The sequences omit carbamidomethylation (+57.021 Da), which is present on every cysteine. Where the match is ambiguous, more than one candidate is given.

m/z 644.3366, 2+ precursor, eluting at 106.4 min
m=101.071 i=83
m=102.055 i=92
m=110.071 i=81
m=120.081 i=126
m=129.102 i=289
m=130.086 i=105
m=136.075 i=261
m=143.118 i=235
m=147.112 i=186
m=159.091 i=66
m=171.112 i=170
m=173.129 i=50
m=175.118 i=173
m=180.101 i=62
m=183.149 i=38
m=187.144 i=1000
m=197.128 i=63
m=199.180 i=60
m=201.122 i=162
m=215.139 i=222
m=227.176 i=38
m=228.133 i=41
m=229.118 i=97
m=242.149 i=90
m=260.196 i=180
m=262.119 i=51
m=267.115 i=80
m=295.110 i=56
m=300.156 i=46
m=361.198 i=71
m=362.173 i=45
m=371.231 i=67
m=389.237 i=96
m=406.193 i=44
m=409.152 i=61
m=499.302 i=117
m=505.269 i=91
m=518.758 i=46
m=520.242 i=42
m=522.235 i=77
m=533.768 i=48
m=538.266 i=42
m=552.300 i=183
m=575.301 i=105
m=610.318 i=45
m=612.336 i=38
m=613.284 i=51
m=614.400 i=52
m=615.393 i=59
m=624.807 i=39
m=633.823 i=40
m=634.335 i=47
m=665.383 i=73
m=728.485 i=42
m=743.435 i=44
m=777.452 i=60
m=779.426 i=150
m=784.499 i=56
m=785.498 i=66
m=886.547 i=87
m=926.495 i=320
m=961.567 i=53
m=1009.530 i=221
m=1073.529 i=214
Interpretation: TLM[Oxidation]FNIYELK (confidence 99%)
PTMs: oxidation on M3 | Molecular formula: C60H94N12O17S | Calculated monoisotopic mass: 1286.6581 Da | Mass error: +0.5 ppm | Explained intensity: 62% | Backbone bonds with an ion: 8 of 9 | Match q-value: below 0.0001 | Protein: Glycerol kinase (glpK, A0ABM5LU50) | Residues the ladder does not order: T1-L2
Peak labels:
y1 147.112
y2 260.196
y3 389.237
y4 552.300
y5 665.383
y6 779.426
y7 926.495
y8 1073.529
b2 215.139
b3 362.173
y1-H2O 129.102
y1-NH3 130.086
y3-H2O 371.231
y8-CH4SO 1009.530
b2-H2O 197.128
a2 187.144
parent-CH4SO++ 612.336
NI internal 228.133
FN internal 262.119
M[Oxidation]F-CO internal 267.115
M[Oxidation]F internal 295.110
IYE internal 406.193
M[Oxidation]FN internal 409.152
LM[Oxidation]FN internal 522.235
FNIY internal 538.266
E immonium 102.055
F immonium 120.081
Y immonium 136.075

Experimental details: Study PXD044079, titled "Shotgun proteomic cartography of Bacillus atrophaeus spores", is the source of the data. Sample species: Bacillus atrophaeus ATCC 9372. The peptides come from proteins digested with trypsin. Instrument of acquisition: Q Exactive HF.